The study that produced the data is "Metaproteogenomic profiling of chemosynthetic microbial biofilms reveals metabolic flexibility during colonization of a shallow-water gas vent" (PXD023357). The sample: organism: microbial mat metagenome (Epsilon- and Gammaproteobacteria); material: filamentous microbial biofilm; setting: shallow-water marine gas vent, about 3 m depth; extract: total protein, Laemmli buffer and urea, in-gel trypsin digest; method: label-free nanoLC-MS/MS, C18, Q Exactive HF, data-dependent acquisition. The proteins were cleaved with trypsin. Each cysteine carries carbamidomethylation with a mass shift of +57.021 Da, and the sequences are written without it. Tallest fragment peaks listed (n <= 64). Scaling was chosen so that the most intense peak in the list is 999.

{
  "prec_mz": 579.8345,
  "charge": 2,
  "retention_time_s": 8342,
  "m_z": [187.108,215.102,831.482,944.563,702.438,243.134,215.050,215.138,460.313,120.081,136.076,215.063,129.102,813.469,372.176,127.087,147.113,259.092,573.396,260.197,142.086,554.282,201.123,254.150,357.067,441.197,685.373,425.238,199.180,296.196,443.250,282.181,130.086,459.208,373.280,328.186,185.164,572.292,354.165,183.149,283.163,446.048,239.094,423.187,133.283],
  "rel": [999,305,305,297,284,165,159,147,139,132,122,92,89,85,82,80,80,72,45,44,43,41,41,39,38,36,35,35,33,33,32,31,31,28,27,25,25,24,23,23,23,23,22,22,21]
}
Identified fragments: 129.10 = y1-18, 130.09 = y1-17, 147.11 = y1, 187.11 = a2, 201.12 = int. IS, 215.10 = b2, 215.14 = int. LE-28, 243.13 = int. LE, 259.09 = int. EE, 260.20 = y2, 328.19 = b3, 354.17 = int. LEE-18, 372.18 = int. LEE, 373.28 = y3, 443.25 = int. EISL, 459.21 = int. EEIS, 460.31 = y4, 573.40 = y5, 702.44 = y6, 813.47 = y7-18, 831.48 = y7, 944.56 = y8
What it could be:
* DVLEEISLLK, probability 0.99
Modified residues: none | Precursor mass error: +0.1 ppm | Bond coverage: 8 of 9 | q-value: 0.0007 | Measured neutral mass: 1157.654 Da